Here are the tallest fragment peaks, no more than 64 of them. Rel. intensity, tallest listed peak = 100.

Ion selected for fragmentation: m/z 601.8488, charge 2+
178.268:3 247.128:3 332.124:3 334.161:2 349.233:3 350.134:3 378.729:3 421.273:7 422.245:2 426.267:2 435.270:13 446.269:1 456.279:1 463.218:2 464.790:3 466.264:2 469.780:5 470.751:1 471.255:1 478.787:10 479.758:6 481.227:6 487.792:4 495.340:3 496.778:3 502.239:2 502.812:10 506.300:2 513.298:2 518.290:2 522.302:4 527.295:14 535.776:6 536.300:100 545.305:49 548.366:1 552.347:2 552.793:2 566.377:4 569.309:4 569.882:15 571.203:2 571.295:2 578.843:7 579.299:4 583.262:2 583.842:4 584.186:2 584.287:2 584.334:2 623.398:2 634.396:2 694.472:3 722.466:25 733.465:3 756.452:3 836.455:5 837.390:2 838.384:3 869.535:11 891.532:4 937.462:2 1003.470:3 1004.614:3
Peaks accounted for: y2+ +DL (247.128) | y3+ +S (334.161) | y4+ +F (481.227) | y8+ (836.455) | y9++ +R (496.778) | y10++ +P (545.305) | b4+ (495.340) | b5+ +A (566.377) | b6+ +G (623.398) | b7+ +V (722.466) | b8+ +F (869.535) | b8++ (435.270) | b9++ +S (478.787) | b10++ +D (536.300) | y4-H2O+ (463.218) | b3-H2O+ (349.233) | b5-H2O+ (548.366) | b8-H2O++ (426.267) | b9-H2O++ (469.780) | b10-H2O++ (527.295) | a7+ (694.472) | int(FSD-H2O) (332.124) | int(FSD) (350.134)
Candidate: LPRKAGVFSDL
Estimated probability: 99%
Chemical formula: C55H91N15O15; Error: +0.9 ppm; Backbone bonds with an ion: 10 of 10; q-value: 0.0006; Protein match: Diamine oxidase [copper-containing] (AOC1, P19801); Location: 26-36

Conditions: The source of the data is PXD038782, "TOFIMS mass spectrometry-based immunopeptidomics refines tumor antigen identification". Taxonomy: Homo sapiens. Experimental condition: extract: HLA ligand immunoaffinity purification; method: Orbitrap Fusion Lumos DDA. Protease digestion: not performed. Fragmentation by CID.